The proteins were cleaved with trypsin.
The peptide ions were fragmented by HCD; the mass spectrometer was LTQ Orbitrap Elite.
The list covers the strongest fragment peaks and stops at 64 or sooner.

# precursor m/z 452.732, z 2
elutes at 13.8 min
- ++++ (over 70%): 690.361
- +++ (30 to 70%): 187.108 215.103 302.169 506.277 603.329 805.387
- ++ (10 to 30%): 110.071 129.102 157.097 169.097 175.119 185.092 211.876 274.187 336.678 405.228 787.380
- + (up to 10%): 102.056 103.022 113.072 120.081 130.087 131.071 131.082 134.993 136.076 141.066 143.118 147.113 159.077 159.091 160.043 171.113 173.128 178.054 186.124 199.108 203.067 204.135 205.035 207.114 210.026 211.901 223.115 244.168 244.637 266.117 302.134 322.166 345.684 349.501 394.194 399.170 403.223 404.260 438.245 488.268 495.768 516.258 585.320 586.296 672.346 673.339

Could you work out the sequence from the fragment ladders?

The uncharged mass of the precursor at m/z 452.732 (2+) is 903.449 Da.

y ions: C-terminus first, starting mass water plus a proton (19.018):
y1 175.119: +156.101 = R
y2 274.187: +99.068 = V
y3 405.228: +131.041 = M
y4 506.277: +101.049 = T
y5 603.329: +97.052 = P
y6 690.361: +87.032 = S
y7 805.387: +115.026 = D
Between the last y ion and the whole peptide (MH+): 99.07 = V

With a proton (1.007) as the starting point, the b ladder from the N-terminus reads:
b2 215.103: +214.096 = a gap that may be D + V (this step gives no order)
b3 302.134: +87.031 = S

Record: peptide VDSPTMVR, matched; mass 903.448 Da, calculated.

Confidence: very strong, 99%
Peak identities: 157.097 (int. SP-CO), 171.113 (int. PT-CO), 175.119 (y1+), 185.092 (int. SP), 187.108 (a2+), 199.108 (int. PT), 203.067 (int. DS), 215.103 (b2+), 244.637 (y4-H2O++), 274.187 (y2+), 302.134 (b3+), 302.169 (y5++), 336.678 (y6-H2O++), 345.684 (y6++), 394.194 (y7-H2O++), 405.228 (y3+), 488.268 (y4-H2O+), 506.277 (y4+), 585.320 (y5-H2O+), 586.296 (y5-NH3+), 603.329 (y5+), 672.346 (y6-H2O+), 673.339 (y6-NH3+), 690.361 (y6+), 787.380 (y7-H2O+), 805.387 (y7+)